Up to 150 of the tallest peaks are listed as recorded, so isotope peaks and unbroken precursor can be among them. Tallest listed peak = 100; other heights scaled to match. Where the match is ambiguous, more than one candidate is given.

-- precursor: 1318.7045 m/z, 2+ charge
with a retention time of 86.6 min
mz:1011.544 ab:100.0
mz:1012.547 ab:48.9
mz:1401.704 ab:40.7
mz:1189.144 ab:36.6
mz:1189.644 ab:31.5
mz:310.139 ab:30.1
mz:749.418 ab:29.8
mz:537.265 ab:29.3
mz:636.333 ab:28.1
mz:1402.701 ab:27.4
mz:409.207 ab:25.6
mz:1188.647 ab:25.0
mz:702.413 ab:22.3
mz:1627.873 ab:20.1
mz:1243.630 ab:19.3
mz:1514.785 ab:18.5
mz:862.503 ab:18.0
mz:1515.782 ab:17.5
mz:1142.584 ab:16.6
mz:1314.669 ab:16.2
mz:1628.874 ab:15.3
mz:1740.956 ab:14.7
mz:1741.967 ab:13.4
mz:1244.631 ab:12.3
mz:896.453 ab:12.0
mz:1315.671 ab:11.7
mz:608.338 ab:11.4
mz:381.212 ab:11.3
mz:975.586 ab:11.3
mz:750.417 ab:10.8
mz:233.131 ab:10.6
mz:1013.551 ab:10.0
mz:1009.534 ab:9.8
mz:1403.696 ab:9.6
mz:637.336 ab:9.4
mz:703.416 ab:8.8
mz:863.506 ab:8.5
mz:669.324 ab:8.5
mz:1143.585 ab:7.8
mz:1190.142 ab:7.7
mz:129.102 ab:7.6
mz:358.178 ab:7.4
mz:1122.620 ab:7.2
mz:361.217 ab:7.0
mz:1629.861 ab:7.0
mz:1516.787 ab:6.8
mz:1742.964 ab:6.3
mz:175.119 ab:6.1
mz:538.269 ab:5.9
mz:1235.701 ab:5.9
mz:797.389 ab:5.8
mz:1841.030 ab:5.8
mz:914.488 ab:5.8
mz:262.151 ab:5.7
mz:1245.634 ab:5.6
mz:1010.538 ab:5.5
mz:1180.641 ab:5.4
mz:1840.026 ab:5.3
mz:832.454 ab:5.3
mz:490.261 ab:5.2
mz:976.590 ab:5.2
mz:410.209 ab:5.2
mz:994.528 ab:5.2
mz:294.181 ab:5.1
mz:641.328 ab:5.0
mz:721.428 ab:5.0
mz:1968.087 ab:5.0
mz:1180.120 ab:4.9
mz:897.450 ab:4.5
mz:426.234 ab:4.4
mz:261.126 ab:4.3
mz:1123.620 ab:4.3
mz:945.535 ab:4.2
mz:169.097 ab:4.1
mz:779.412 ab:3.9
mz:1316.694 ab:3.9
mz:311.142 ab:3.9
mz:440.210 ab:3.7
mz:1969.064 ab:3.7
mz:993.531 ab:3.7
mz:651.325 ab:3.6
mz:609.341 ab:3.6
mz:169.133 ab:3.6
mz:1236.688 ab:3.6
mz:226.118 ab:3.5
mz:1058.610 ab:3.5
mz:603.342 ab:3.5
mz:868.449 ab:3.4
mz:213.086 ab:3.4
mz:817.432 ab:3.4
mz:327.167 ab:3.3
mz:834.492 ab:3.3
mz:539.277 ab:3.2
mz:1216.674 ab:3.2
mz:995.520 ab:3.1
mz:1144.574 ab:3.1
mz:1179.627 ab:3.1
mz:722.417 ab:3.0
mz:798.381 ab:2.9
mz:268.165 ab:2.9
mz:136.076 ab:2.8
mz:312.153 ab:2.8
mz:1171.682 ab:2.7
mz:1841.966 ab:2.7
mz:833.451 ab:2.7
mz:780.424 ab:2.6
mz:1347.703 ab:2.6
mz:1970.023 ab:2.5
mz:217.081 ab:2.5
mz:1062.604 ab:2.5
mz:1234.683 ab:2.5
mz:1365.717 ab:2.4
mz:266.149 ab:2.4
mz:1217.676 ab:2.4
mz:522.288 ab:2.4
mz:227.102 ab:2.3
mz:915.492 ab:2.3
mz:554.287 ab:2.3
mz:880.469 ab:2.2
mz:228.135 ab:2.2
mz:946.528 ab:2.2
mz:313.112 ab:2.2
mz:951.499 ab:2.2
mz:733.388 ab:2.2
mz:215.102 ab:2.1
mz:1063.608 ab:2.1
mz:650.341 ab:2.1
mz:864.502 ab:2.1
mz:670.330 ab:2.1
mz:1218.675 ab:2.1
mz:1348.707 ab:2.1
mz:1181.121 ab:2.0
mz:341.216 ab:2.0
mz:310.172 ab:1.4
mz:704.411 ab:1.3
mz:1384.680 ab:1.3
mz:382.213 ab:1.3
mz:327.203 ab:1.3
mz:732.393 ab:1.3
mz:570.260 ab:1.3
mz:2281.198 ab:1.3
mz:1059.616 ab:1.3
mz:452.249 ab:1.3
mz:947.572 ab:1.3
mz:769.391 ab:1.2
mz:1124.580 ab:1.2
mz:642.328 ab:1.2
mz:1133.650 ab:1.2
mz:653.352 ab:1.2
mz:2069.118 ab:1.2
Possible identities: {"M(+15.99)LPPDVQVILLSATMPPDVLEVSR": "almost certain, 99%"}
Precursor error: -0.8 ppm
Matched intensity: 78%
Cleavages seen: 21 of 23
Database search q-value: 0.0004
Residues whose order the peaks leave open: M1-L2, P4-D5
Annotation: y1 at 175.119 | internal PD at 213.086 | internal DV at 215.102 | internal VQ at 228.135 | a2 at 233.131 | b2 at 261.126 | y2 at 262.151 | b3-CH4SO at 294.181 | internal PPD at 310.139 | internal PPD M+1 at 311.142 | internal PDV at 312.153 | internal VQV at 327.203 | internal QVI at 341.216 | b3 at 358.178 | y3 at 361.217 | internal PPDV at 409.207 | internal PPDV M+1 at 410.209 | internal PDVQ at 440.210 | y4 at 490.261 | internal PPDVL at 522.288 | internal PPDVQ at 537.265 | internal PPDVQ M+1 at 538.269 | internal PDVQV at 539.277 | b5 at 570.260 | y5 at 603.342 | internal PPDVQV at 636.333 | internal PPDVQV M+1 at 637.336 | a6 at 641.328 | a6 M+1 at 642.328 | b6-H2O at 651.325 | internal PDVLEV at 653.352 | b6 at 669.324 | b6 M+1 at 670.330 | y6 at 702.413 | y6 M+1 at 703.416 | b7-CH4SO at 733.388 | a7 at 769.391 | b7 at 797.389 | y7 at 817.432 | b8-CH4SO at 832.454 | b8-CH4SO M+1 at 833.451 | b8 at 896.453 | b8 M+1 at 897.450 | y8 at 914.488 | y8 M+1 at 915.492 | b9-CH4SO at 945.535 | y9-H2O at 993.531 | y9-NH3 at 994.528 | b9 at 1009.534 | b9 M+1 at 1010.538 | y9 at 1011.544 | y9 M+1 at 1012.547 | y9 M+2 at 1013.551 | b10 at 1122.620 | b10 M+1 at 1123.620 | y10-H2O at 1124.580 | y10 at 1142.584 | y10 M+1 at 1143.585 | y22-H2O 2+ at 1179.627 | y22-H2O 2+ M+1 at 1180.120 | y22 2+ at 1188.647 | y22 2+ M+1 at 1189.144 | y22 2+ M+2 at 1189.644 | y22 2+ M+3 at 1190.142 | b11 at 1235.701 | y23-NH3 2+ at 1236.688 | y11 at 1243.630 | y11 M+1 at 1244.631 | y11 M+2 at 1245.634 | y12 at 1314.669 | y12 M+1 at 1315.671 | y13-NH3 at 1384.680 | y13 at 1401.704 | y13 M+1 at 1402.701 | y13 M+2 at 1403.696 | y14 at 1514.785 | y14 M+1 at 1515.782 | y14 M+2 at 1516.787 | y15 at 1627.873 | y15 M+1 at 1628.874 | y16 at 1740.956 | y16 M+1 at 1741.967 | y16 M+2 at 1742.964 | y17 at 1840.026 | y17 M+1 at 1841.030 | y18 at 1968.087

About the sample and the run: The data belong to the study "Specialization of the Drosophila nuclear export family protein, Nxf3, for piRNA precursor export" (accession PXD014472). Source species: Drosophila melanogaster. Recorded for this sample: strain: w1118; material: ovary; genotype: wild type (control); time: 3-5 days old; treatment: Nxf3 immunoprecipitation; extract: anti-Nxf3 immunoprecipitate, on-bead trypsin digest. Digest: trypsin. Fragmentation was carried out by HCD, with Q Exactive HF as the instrument.